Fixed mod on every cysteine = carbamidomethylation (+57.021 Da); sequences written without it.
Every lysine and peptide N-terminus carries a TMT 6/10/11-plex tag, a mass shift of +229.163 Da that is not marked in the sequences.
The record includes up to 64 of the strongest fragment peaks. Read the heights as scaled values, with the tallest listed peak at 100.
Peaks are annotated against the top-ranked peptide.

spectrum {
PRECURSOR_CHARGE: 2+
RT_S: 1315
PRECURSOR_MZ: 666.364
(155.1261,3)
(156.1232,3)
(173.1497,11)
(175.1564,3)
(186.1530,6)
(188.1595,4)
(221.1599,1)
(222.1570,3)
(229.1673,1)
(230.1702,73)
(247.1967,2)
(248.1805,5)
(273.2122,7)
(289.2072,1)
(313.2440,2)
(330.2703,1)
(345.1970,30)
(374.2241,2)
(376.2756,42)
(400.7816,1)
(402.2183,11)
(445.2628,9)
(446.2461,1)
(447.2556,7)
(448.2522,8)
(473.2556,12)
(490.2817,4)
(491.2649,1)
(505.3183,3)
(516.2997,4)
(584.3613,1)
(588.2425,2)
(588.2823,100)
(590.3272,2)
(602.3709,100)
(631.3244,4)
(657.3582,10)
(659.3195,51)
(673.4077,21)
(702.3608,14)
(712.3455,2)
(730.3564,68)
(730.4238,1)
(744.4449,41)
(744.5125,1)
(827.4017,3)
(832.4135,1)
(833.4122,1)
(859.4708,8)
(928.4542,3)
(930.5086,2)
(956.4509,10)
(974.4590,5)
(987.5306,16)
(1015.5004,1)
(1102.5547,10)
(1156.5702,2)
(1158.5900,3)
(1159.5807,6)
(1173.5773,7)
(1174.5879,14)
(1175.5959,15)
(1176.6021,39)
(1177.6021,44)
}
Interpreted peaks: 376.2756 = y1 +K, 505.3183 = y2 +E, 602.3709 = y3 +P, 673.4077 = y4 +A, 744.4449 = y5 +A, 859.4708 = y6 +D, 930.5086 = y7 +A, 987.5306 = y8 +G, 345.1970 = b1 +D, 402.2183 = b2 +G, 473.2556 = b3 +A, 588.2823 = b4 +D, 659.3195 = b5 +A, 730.3564 = b6 +A, 827.4017 = b7 +P, 956.4509 = b8 +E, 584.3613 = y3-18, 712.3455 = b6-18, 374.2241 = a2, 445.2628 = a3, 631.3244 = a5, 702.3608 = a6, 928.4542 = a8, 657.3582 = precursor-18(2+), 230.1702 = intact tag
Suggested sequence: DGADAAPEK
Match confidence: very strong
Modifications: only the fixed ones
Chemical formula: C51[13C]8H96N12[15N]2O20
Share of listed intensity explained: 73%
Bonds covered: 8 of 8
From protein: Ubiquitin carboxyl-terminal hydrolase MINDY-1 (Mindy1, Q5BJQ2)

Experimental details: Sample from Rattus norvegicus. For digestion, trypsin was used. The peptide ions were fragmented by HCD; the mass spectrometer was Q Exactive.